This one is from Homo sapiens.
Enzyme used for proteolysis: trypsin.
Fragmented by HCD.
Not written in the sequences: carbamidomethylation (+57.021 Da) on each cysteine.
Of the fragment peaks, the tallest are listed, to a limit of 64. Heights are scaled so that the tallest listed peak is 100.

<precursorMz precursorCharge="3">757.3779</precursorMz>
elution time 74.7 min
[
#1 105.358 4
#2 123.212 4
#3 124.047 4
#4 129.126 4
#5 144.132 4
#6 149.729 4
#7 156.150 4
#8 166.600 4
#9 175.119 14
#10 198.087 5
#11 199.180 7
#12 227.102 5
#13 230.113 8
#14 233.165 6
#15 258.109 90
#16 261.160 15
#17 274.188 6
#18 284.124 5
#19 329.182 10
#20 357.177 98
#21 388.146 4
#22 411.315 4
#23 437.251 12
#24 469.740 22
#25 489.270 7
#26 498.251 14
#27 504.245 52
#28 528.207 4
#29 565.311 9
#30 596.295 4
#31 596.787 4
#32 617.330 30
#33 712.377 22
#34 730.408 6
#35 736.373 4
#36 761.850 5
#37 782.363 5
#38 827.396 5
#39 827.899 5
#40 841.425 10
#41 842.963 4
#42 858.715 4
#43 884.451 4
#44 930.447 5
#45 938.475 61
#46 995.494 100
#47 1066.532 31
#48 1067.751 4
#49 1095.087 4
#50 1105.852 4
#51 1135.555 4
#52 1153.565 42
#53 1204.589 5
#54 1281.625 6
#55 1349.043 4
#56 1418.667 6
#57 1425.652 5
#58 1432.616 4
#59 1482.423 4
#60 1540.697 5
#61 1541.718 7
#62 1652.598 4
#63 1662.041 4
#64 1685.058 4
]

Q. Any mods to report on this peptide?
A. Yes. Reportable: carbamylation on the N-terminus.

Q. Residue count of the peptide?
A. 20 amino acid residues.

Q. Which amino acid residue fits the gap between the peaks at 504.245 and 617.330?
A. That is a gap of 113.085, so it matches leucine or isoleucine (L/I) (residue mass 113.084).

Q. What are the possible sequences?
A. [+43.0058]-DVVFLIDGSQSAGPEFQYVR, 99%

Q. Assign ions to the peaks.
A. 995.494 -> y8, 357.177 -> b3, 258.109 -> b2, 938.475 -> y7, 504.245 -> b4, 1153.565 -> y10, 1066.532 -> y9, 617.330 -> b5, 469.740 -> y7(2+), 712.377 -> y5, 261.160 -> int. FL, 175.119 -> y1, 498.251 -> y8(2+), 437.251 -> y3, 841.425 -> y6, 329.182 -> a3, 565.311 -> y4, 230.113 -> a2, 489.270 -> int. FLID, 1541.718 -> b15-NH3, 274.188 -> y2, 1281.625 -> y11, 233.165 -> int. FL-CO, 730.408 -> b6, 1540.697 -> y14, 761.850 -> y14-H2O(2+), 827.899 -> y15(2+) M+1, 284.124 -> int. GPE, 1204.589 -> b11, 827.396 -> y15(2+), 227.102 -> int. PE, 388.146 -> int. DGSQ, 1135.555 -> y10-H2O, 884.451 -> b8-H2O

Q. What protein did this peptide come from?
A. Collagen alpha-3(VI) chain (COL6A3, P12111), residues 1233 to 1252.

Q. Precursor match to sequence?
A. The computed m/z is 757.3744; the error is therefore +4.6 ppm.

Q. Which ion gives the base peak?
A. The identity of the m/z 995.494 peak is y8: the last 8 residues (GPEFQYVR), charge 1+.